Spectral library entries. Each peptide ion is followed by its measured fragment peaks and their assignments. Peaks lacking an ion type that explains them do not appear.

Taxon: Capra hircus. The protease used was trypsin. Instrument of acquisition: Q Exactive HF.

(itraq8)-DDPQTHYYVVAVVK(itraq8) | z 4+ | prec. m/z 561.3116
110.07,748 "immonium H"
136.08,200 "immonium Y"
275.69,75 "y(2)++"
420.24,141 "b(1)"
451.31,975 "y(1)"
490.74,250 "b(6)-H2O++"
499.74,874 "b(6)++"
535.26,721 "b(2)"
550.38,456 "y(2)"
581.28,1000 "b(7)++"
627.29,69 "int PQTHY"
649.45,55 "y(3)"
662.81,897 "b(8)++"
712.34,380 "b(9)++"
760.37,137 "b(4)"
761.88,67 "b(10)++"
790.34,68 "int PQTHYY"
843.41,180 "b(5)-H2O"
861.42,332 "b(5)"
998.48,103 "b(6)"
Probability: 99%

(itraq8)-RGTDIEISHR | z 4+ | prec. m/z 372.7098
102.05,161 "immonium E"
110.07,1000 "immonium H"
158.09,61 "y(1)-NH3"
175.12,287 "y(1)"
225.10,59 "int SH"
312.18,40 "y(2)"
367.71,907 "b(4)++"
399.21,160 "y(3)"
424.25,47 "b(5)++"
488.77,43 "b(6)++"
512.29,67 "y(4)"
734.40,68 "b(4)"
Probability: 99%

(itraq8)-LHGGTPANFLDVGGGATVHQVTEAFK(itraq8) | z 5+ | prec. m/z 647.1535
110.07,162 "immonium H"
169.10,65 "int PA"
266.12,83 "int HQ"
283.14,190 "int PAN"
305.21,74 "cleaved tag"
376.72,234 "b(5)-H2O++"
385.73,390 "b(5)++"
418.29,182 "b(1)"
451.31,290 "y(1)"
469.77,440 "b(7)++"
517.78,69 "b(8)-H2O++"
526.79,1000 "b(8)++"
555.35,147 "b(2)"
598.38,107 "y(2)"
600.33,256 "b(9)++"
632.36,67 "y(8)++"
669.41,120 "y(3)"
714.38,109 "b(11)++"
714.88,119 "b(11)++ isotope"
752.43,156 "b(5)-H2O"
770.44,215 "b(5)"
853.46,104 "y(14)++"
899.50,140 "y(5)"
998.58,105 "y(6)"
1052.57,103 "b(8)"
1126.64,67 "y(7)"
1263.70,85 "y(8)"
Probability: 99%

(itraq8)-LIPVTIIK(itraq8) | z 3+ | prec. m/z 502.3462
169.13,232 "int PV-CO"
187.14,174 "int TI-CO"
197.13,144 "int PV"
201.12,32 "int VT"
215.14,44 "int TI"
280.17,230 "int PVT-H2O"
298.18,95 "int PVT"
390.30,72 "a(1)"
418.29,989 "b(1)"
451.31,492 "y(1)"
531.38,1000 "b(2)"
564.40,335 "y(2)"
677.48,56 "y(3)"
727.50,84 "b(4)"
778.54,45 "y(4)"
810.54,95 "b(5)-H2O"
828.55,40 "b(5)"
Probability: 99%

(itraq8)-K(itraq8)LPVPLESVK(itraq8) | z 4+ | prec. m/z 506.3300
102.05,395 "immonium E"
305.21,335 "cleaved tag"
369.26,599 "b(1)++"
425.80,1000 "b(2)++"
451.31,519 "y(1)"
474.32,135 "b(3)++"
523.86,633 "b(4)++"
637.41,101 "y(3)"
Probability: 99%